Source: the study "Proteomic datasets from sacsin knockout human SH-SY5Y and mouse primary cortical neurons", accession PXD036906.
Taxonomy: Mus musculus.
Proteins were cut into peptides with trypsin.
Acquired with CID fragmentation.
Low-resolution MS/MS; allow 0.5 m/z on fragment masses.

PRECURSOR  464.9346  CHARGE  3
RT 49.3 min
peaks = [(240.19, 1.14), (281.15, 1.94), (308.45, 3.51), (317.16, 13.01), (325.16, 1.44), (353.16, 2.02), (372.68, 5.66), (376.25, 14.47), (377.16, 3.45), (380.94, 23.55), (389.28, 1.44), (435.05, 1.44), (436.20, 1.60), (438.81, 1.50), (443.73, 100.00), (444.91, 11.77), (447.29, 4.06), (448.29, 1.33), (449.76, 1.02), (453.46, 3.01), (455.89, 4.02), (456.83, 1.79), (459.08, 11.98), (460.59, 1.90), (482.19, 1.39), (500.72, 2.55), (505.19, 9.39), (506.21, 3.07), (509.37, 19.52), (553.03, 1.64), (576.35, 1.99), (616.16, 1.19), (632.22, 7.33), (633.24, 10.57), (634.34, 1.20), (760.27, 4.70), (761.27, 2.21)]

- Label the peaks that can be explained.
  {"y3^2 or b4^2": 317.16, "y1": 376.25, "b1": 377.16, "b5^2 or y4^2": 380.94, "precursor-H2O^3": 459.08, "y2": 505.19, "y2 iso1": 506.21, "b7^2": 509.37, "b4": 632.22, "y3": 633.24, "y3 iso1": 634.34, "b5": 760.27}

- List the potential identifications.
  - (tmt)-FSPAQQEK(tmt)	0.99

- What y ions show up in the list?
  y1, y2 and y3.

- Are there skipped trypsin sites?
  Missed sites: 0.

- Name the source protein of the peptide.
  GTPase-activating protein and VPS9 domain-containing protein 1 (Gapvd1, Q6PAR5), residues 226 to 233.